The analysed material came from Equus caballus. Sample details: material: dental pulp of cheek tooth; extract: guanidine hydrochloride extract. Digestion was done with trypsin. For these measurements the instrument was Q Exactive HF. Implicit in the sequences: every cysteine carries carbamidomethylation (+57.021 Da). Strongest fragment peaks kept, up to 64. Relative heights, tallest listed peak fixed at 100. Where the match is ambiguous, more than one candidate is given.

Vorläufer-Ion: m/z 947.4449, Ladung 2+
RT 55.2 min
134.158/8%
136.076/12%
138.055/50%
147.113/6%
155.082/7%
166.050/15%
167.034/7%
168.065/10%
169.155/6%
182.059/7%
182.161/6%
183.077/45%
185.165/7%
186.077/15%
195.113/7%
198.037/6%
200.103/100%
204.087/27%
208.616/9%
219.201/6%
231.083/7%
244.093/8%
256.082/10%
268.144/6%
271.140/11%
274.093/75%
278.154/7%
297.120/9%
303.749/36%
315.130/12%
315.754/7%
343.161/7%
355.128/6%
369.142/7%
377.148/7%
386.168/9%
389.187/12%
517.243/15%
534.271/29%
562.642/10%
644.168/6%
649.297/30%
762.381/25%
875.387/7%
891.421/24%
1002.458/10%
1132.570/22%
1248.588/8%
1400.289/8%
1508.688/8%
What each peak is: b_2 = 200.103, b_2-NH3 = 183.077, y_5 = 649.297, y_4 = 534.271, y_6 = 762.381, y_7 = 891.421, y_9 = 1132.570, y_4-NH3 = 517.243, y_3-NH3 = 389.187, internal QAD = 315.130, b_3 = 271.140, y_8-NH3 = 1002.458, b_4 = 386.168, internal DQ = 244.093, b_4-NH3 = 369.142, internal DFN = 377.148, internal NDL = 343.161, b_8 = 875.387, y_2 = 278.154, y_1 = 147.113
Ranked matches:
1. AQADFNDLQELDQQMK (prob. 0.90)
PTMs: none; Elemental formula: C79H124N22O30S; Mass error: +9.4 ppm; Intensity explained: 49%; Cleavages seen: 11 of 15; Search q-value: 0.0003; Protein match: Spectrin alpha, erythrocytic 1 (SPTA1, F6ZK25); Residues: 2084-2099; Precursor neutral mass: 1892.875 Da; Order not shown by the fragments: A1-Q2, F5-D7